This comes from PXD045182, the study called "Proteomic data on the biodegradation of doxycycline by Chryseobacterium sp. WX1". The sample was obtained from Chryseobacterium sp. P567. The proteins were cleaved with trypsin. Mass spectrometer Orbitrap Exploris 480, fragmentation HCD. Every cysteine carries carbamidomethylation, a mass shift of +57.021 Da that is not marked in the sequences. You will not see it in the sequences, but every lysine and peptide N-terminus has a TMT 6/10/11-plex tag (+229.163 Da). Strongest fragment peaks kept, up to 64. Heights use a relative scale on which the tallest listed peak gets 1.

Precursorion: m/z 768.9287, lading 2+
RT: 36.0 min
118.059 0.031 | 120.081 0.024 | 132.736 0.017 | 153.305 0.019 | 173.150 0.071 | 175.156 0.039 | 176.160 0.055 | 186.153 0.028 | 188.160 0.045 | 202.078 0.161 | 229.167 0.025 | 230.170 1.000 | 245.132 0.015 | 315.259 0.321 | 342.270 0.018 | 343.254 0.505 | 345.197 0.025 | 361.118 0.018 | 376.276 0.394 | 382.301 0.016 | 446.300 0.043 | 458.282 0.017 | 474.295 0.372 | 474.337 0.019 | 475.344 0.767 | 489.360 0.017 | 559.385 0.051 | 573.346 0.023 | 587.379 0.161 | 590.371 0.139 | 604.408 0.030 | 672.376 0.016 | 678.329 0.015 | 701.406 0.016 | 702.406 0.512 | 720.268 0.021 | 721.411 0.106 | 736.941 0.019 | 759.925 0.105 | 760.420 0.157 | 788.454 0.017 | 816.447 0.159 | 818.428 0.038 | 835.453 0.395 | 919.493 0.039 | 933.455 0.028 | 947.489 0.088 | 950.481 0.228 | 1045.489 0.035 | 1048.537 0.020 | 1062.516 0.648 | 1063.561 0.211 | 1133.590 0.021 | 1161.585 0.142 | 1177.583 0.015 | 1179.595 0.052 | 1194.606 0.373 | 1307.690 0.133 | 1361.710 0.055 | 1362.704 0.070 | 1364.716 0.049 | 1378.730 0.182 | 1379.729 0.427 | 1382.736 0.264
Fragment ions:
* 230.170 = tag ion
* 245.132 = internal ML
* 315.259 = a1+
* 343.254 = b1+
* 361.118 = internal DNM
* 376.276 = y1+
* 446.300 = a2+
* 474.295 = b2+
* 475.344 = y2+
* 559.385 = a3+
* 573.346 = y3-NH3+
* 587.379 = b3+
* 590.371 = y3+
* 702.406 = b4+
* 721.411 = y4+
* 759.925 = parent-H2O++
* 760.420 = parent-NH3++
* 788.454 = a5+
* 816.447 = b5+
* 818.428 = y5-NH3+
* 835.453 = y5+
* 919.493 = a6+
* 933.455 = y6-NH3+
* 947.489 = b6+
* 950.481 = y6+
* 1045.489 = b7-NH3+
* 1062.516 = b7+
* 1063.561 = y7+
* 1133.590 = a8+
* 1161.585 = b8+
* 1177.583 = y8-NH3+
* 1194.606 = y8+
Ranked matches:
  IMLDNMDVK	99%
Modifications: only the fixed ones; Formula: C61[13C]8H119N13[15N]2O19S2; Monoisotopic mass: 1535.8457 Da; Matched intensity: 78%; Cleavages seen: 8 of 8; Precursor neutral mass: 1535.843 Da; Order not shown by the fragments: none